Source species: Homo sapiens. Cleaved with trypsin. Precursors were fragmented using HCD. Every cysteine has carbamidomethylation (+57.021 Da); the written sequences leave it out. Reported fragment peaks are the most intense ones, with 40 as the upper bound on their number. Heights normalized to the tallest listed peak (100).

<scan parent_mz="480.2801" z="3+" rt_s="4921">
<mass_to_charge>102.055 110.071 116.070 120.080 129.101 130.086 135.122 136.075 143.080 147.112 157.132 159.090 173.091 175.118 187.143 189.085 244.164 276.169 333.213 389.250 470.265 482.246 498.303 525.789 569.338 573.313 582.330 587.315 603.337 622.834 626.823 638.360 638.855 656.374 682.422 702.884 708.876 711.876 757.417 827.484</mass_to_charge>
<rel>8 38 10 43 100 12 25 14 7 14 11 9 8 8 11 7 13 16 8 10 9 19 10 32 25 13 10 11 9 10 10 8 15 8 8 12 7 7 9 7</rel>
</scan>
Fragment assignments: y(1) = 147.112, y(3) = 333.213, y(4) = 470.265, y(6) = 682.422, b(4) = 498.303, b(5) = 569.338, b(6) = 656.374, b(7) = 757.417, y(1)-H2O = 129.101, y(1)-NH3 = 130.086, b(5)-H2O 2+ = 276.169, b(6)-H2O = 638.360, immonium H = 110.071
Call: DRLLASTLVHSVK
How sure: 90%
PTMs: none
Molecular formula: C63H111N19O19
Calculated mass: 1437.8304 Da
Bond coverage: 7 of 12
Observed mass: 1437.818 Da
Order not fixed by the main ion series: D1-L4, L8-V9, S11-V12